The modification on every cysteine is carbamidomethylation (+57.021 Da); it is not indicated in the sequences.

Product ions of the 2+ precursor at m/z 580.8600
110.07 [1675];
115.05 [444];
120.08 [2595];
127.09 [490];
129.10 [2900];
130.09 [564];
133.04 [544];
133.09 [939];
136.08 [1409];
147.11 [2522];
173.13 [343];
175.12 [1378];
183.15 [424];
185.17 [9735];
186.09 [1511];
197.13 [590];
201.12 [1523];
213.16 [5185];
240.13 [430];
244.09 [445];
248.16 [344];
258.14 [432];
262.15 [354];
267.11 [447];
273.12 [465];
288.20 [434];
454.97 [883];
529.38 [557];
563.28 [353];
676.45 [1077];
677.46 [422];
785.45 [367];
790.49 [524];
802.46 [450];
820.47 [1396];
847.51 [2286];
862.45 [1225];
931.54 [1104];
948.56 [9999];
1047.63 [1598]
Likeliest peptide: IVTGNFILRK, 0.99
Calculated monoisotopic mass: 1159.7077 Da; Backbone bonds with an ion: 7 of 9; Source protein: F-box only protein 22 (FBXO22, Q8NEZ5); Protein positions: 368-377; Observed mass: 1159.705 Da
Fragment annotation: 147.11 is y1 | 529.38 is y4 | 676.45 is y5 | 790.49 is y6 | 847.51 is y7 | 948.56 is y8 | 1047.63 is y9 | 213.16 is b2 | 129.10 is y1-H2O | 130.09 is y1-NH3 | 931.54 is y8-NH3 | 185.17 is a2 | 173.13 is int. VT-CO | 201.12 is int. VT | 240.13 is int. VTG-H2O | 258.14 is int. VTG | 273.12 is int. TGN | 120.08 is Imm-F

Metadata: This sample is of Homo sapiens origin. Sample conditions: strain: HEK293T; material: cells; method: Q Exactive, data-dependent MS/MS. Protease: trypsin. Peptides were fragmented with HCD.